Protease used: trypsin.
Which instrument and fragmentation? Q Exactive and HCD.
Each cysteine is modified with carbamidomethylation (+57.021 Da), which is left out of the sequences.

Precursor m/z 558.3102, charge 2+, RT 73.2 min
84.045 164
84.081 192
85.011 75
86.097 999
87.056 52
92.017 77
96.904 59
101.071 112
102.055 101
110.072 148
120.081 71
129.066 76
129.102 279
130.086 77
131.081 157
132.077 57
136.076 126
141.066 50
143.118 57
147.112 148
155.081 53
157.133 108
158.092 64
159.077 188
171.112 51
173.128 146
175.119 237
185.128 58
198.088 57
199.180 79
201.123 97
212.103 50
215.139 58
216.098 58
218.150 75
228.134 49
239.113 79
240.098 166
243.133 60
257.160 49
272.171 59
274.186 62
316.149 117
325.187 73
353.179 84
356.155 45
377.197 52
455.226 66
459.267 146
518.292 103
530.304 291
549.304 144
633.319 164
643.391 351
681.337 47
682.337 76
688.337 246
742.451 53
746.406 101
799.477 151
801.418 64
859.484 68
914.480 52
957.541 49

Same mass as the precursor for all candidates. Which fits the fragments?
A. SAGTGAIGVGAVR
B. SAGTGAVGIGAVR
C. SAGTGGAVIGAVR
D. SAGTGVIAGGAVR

Answer: D (SAGTGVIAGGAVR).

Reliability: 0.99
Marked peaks: 86.097 imm L/I | 101.071 internal AG-CO | 129.066 internal AG | 131.081 a2 | 141.066 b2-H2O | 143.118 internal AV-CO | 157.133 internal IA-CO | 158.092 y1-NH3 | 159.077 b2 | 171.112 internal AV | 175.119 y1 | 185.128 internal IA | 198.088 b3-H2O | 216.098 b3 | 228.134 internal GAV | 257.160 y2-NH3 | 274.186 y2 | 356.155 b5-H2O | 455.226 b6-H2O | 459.267 y5 | 530.304 y6 | 549.304 parent-H2O++ | 643.391 y7 | 742.451 y8 | 799.477 y9 | 957.541 y11